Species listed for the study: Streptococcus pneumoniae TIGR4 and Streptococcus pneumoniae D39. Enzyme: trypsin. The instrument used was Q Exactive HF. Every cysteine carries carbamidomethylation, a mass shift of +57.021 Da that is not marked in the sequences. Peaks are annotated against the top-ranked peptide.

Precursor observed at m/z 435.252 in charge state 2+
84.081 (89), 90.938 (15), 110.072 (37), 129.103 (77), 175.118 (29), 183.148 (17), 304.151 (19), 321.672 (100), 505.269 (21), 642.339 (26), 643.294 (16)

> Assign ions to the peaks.
imm. K-17 84.081
imm. H 110.072
y1 175.118
y5(2+) 321.672
y4 505.269
y5 642.339

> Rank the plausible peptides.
{"KVHQTTR": 0.99}

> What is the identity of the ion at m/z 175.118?
At m/z 175.118: y1, corresponding to the last residue (R), charge 1+.

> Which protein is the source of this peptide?
Penicillin-binding protein 2x (pbpX, P14677, Streptococcus pneumoniae), residues 64 to 70.

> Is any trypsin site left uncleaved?
1; cleavage was missed after K1.